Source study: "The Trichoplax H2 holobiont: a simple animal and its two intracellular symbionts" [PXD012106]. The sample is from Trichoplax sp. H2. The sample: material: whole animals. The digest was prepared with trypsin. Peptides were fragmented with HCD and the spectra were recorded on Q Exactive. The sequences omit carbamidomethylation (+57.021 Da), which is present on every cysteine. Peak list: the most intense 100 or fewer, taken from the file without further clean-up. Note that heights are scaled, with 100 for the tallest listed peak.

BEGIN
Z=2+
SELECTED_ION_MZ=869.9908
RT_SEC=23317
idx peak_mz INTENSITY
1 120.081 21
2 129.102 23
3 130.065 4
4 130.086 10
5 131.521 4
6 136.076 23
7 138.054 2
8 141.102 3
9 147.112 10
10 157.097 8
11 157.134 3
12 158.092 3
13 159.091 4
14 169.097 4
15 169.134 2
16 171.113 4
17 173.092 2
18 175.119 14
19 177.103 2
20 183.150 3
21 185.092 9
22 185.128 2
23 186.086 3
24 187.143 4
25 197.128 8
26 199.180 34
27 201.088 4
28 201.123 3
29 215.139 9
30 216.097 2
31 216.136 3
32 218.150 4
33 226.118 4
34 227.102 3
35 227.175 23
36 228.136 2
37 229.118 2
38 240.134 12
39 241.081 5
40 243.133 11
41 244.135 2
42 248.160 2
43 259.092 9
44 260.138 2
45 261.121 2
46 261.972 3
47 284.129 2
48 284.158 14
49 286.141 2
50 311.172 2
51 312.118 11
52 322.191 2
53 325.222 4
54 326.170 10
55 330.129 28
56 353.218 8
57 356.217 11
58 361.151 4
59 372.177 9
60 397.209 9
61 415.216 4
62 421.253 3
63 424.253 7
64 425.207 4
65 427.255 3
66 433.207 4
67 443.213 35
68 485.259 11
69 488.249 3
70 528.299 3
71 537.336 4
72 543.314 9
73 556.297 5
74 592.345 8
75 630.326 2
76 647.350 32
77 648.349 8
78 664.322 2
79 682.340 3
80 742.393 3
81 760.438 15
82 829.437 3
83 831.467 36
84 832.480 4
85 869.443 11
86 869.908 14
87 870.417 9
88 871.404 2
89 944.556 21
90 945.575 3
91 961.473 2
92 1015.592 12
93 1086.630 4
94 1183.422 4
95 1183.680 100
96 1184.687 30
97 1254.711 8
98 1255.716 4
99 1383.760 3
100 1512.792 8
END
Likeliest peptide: IIEEAPAAIALPEVFR - very high, 99%
Explained intensity: 69%
Bonds covered: 13 of 15
Protein: Acetyl-CoA carboxylase (TRIADDRAFT_22916, B3RSH2)
Interpreted peaks: [(120.08, "imm(F)"), (141.10, "int AP-CO"), (157.13, "int AI-CO"), (158.09, "y1-NH3"), (169.10, "int AP"), (173.09, "int EA-CO"), (175.12, "y1"), (185.13, "int AI"), (199.18, "a2"), (201.09, "int EA"), (201.12, "int EV-CO"), (215.14, "int IE-CO"), (227.10, "int PE"), (227.18, "b2"), (229.12, "int EV"), (240.13, "int APA"), (241.08, "int EE-H2O"), (243.13, "int IE"), (244.14, "int IE isotope"), (259.09, "int EE"), (311.17, "int APAA"), (312.12, "int EEA-H2O"), (322.19, "y2"), (326.17, "int PEV"), (330.13, "int EEA"), (353.22, "int PAAI"), (356.22, "b3"), (372.18, "int IEE"), (421.25, "y3"), (424.25, "int PAAIA"), (443.21, "int IEEA"), (485.26, "b4"), (528.30, "a5"), (537.34, "int PAAIAL"), (556.30, "b5"), (592.35, "y11²⁺"), (630.33, "y5-NH3"), (647.35, "y5"), (648.35, "y5 isotope"), (760.44, "y6"), (831.47, "y7"), (944.56, "y8"), (1015.59, "y9"), (1086.63, "y10"), (1183.68, "y11"), (1184.69, "y11 isotope"), (1254.71, "y12"), (1255.72, "y12 isotope"), (1383.76, "y13"), (1512.79, "y14")]